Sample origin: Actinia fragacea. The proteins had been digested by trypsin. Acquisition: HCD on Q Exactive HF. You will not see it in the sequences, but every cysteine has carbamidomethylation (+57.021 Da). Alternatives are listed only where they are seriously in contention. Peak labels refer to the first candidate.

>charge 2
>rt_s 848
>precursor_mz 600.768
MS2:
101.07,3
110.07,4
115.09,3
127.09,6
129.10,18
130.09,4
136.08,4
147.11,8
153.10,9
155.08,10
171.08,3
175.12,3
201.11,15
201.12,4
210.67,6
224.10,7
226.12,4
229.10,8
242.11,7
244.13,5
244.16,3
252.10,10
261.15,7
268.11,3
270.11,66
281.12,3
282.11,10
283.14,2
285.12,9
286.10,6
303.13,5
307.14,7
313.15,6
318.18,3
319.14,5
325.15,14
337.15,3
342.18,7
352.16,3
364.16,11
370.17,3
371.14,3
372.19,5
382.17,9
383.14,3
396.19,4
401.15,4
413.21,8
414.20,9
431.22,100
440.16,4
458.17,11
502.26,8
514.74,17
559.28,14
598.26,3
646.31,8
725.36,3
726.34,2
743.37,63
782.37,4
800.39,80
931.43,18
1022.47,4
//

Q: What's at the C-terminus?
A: Lysine, symbol K.

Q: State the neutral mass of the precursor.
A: In daltons, 1199.521, from (m/z − 1.00728) × 2.

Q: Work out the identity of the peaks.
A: 127.09 int. GP-CO, 129.10 y1-H2O, 130.09 y1-NH3, 147.11 y1, 155.08 int. GP, 171.08 int. P(ox)G, 201.11 int. PM-CO, 229.10 int. PM, 242.11 a3, 244.13 y2-NH3, 252.10 b3-H2O, 261.15 y2, 270.11 b3, 285.12 int. P(ox)GN, 313.15 int. PSGA, 318.18 y3, 372.19 y8^2, 383.14 b4-H2O, 401.15 b4, 413.21 y4-H2O, 414.20 y4-NH3, 431.22 y4, 440.16 b5-H2O, 458.17 b5, 502.26 y5, 514.74 y11^2, 559.28 y6, 646.31 y7, 725.36 y8-H2O, 726.34 y8-NH3, 743.37 y8, 782.37 y9-H2O, 800.39 y9, 931.43 y10

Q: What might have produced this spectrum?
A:
* DGPMGPSGAP(ox)GNK - highly likely, 90%

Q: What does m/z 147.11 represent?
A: m/z 147.11: y1, the last residue (K), charge 1+.